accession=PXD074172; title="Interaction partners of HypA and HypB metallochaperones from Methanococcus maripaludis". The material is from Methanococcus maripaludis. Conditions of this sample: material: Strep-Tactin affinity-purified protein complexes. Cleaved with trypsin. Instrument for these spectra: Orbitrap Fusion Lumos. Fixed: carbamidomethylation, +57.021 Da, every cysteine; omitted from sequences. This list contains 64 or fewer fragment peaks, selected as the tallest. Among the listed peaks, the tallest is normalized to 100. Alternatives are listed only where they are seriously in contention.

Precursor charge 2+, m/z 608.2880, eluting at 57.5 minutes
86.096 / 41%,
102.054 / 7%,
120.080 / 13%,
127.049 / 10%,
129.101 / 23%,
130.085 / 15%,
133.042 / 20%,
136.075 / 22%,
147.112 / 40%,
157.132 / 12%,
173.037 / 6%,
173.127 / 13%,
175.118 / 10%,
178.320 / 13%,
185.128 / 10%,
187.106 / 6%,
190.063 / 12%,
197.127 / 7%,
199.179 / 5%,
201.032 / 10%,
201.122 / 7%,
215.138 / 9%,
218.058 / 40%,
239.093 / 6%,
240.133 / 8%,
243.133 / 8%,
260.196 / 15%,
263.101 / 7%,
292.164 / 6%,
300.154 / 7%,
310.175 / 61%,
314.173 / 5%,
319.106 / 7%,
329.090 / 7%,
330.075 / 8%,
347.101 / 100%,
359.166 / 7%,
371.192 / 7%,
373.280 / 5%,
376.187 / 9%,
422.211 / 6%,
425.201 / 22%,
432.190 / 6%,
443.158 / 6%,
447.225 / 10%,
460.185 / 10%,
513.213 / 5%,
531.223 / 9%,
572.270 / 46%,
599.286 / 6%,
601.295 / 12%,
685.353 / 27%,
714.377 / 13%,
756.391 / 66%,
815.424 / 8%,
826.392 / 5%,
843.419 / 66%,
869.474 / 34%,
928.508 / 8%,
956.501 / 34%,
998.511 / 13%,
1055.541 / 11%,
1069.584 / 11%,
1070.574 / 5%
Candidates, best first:
1. CGEIAIFDYK - high, 99%
Calculated monoisotopic mass: 1214.5642 Da; Cleavages seen: 9 of 9; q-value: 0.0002
Peak annotations:
immonium L/I	86.10
immonium E	102.05
immonium F	120.08
y1-H2O	129.10
y1-NH3	130.09
a1	133.04
immonium Y	136.08
y1	147.11
internal IA-CO	157.13
internal IA	185.13
a2	190.06
internal EI-CO	215.14
b2	218.06
internal EI	243.13
internal FD	263.10
y2-H2O	292.16
internal GEI	300.15
y2	310.18
internal EIA	314.17
a3	319.11
b3-H2O	329.09
b3	347.10
internal GEIA	371.19
internal IFD	376.19
y3	425.20
a4	432.19
internal AIFD	447.23
b4	460.19
b5-H2O	513.21
b5	531.22
y4	572.27
parent-H2O(2+)	599.29
y5	685.35
y6	756.39
y7	869.47
y8	998.51
y9	1055.54
Probably co-isolated: RSDELLEIIK, charge 2, m/z 608.35; its peaks: y2 260.20, b3 359.17, y3 373.28, b5 601.30, b6 714.38, b7 843.42, b8 956.50, b9 1069.58